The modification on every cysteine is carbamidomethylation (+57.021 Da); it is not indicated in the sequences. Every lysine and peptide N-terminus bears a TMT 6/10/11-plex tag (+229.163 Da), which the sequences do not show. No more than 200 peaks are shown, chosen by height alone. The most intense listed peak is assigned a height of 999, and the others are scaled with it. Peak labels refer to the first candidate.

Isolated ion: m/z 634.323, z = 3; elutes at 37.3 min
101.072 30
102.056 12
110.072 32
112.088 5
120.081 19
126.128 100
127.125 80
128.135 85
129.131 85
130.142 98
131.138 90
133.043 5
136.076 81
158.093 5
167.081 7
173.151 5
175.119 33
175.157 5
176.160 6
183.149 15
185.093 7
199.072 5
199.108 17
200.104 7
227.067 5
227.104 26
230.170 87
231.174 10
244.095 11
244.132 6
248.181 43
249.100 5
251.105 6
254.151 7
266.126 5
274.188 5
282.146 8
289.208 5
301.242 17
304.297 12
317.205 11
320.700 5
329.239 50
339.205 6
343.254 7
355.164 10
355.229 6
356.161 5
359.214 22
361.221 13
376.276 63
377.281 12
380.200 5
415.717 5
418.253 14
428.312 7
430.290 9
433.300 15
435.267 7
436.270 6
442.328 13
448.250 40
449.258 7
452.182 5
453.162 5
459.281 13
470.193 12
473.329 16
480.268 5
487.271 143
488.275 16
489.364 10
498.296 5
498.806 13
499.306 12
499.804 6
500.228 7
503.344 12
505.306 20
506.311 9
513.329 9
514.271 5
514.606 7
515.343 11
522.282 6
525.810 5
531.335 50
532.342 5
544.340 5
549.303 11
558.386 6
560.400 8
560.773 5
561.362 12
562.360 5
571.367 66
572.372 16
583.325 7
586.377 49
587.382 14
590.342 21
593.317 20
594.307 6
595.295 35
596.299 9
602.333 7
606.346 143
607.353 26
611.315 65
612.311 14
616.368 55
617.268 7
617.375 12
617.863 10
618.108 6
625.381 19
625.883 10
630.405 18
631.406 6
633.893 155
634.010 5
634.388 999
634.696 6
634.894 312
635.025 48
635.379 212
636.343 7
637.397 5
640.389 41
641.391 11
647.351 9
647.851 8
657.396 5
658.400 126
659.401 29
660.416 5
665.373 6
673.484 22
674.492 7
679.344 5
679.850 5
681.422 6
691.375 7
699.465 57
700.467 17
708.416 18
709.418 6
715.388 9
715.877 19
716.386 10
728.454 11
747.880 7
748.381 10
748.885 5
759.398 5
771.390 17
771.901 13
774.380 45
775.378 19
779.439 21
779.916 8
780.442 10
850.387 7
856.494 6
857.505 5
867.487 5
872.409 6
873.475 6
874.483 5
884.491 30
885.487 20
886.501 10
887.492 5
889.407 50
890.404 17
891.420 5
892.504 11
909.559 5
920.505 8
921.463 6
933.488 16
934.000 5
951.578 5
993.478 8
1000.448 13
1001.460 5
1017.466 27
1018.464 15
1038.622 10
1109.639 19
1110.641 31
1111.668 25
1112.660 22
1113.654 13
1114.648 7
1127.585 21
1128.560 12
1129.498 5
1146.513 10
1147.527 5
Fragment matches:
imm. Q 101.072
imm. E 102.056
imm. R-NH3 112.088
reporter 126.128
reporter 127.125
reporter 128.135
reporter 129.131
reporter 130.142
reporter 131.138
imm. Y 136.076
y1-NH3 158.093
y1 175.119
intact tag 230.170
intact tag isotope 231.174
y2 274.188
a1 301.242
b1 329.239
internal-PEQ 355.164
y3 361.221
b2 442.328
y4 448.250
y4 isotope 449.258
y8-H2O++ 500.228
b3 571.367
b3 isotope 572.372
y5 611.315
a4 630.405
a4 isotope 631.406
b4-H2O 640.389
b4-H2O isotope 641.391
b4 658.400
b4 isotope 659.401
y6 774.380
y6 isotope 775.378
a6 856.494
a6 isotope 857.505
b6 884.491
b6 isotope 885.487
y7 889.407
y7 isotope 890.404
y8-NH3 1000.448
y8-NH3 isotope 1001.460
y8 1017.466
y8 isotope 1018.464
b8 1127.585
y9 1146.513
Best candidate: VLESPEQDYYSSVR
Confidence: 99%
Mods: only the fixed ones
Chemical formula: C81[13C]4H130N19[15N]O29
Calculated mass: 1899.9417 Da
Explained intensity: 30%
Source protein: RNA-binding protein 45 (Rbm45, Q8CFD1)
Protein's organism: Rattus norvegicus
Precursor neutral mass: 1899.947 Da
Residues the ladder does not order: none

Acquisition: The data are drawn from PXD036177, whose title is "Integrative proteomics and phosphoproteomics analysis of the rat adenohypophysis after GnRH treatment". Biological source: Rattus norvegicus. enzyme=trypsin. Spectra were recorded on Q Exactive HF using HCD fragmentation.